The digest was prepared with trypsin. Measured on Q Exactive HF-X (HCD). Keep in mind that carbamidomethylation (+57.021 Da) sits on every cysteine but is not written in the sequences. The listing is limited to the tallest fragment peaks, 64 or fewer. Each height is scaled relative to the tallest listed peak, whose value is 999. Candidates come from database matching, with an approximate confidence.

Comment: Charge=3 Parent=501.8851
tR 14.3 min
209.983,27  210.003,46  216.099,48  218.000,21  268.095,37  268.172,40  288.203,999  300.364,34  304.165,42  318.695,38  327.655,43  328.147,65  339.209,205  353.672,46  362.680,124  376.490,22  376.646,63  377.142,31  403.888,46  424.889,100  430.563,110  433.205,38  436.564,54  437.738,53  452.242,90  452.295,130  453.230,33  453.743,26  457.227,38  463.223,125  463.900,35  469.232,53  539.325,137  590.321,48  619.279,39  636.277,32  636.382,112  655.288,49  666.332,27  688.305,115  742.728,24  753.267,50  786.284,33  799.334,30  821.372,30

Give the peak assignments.
y2 at 268.17, y3 at 339.21, y4 at 452.30, y5 at 539.33, y6 at 636.38, y6^2 at 318.70, y12^2 at 688.31, parent-H3PO4^3 at 469.23

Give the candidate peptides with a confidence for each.
QGS[Phospho]GR[Label:13C(6)]ES[Phospho]PSLASR[Label:13C(6)]
Confidence: very high, 99%

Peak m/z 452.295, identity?
The peak at m/z 452.295 belongs to y4, i.e. the last 4 residues (LASR), charge 1+.

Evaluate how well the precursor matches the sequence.
The calculated m/z comes out at 501.8846, for an error of +1.1 ppm.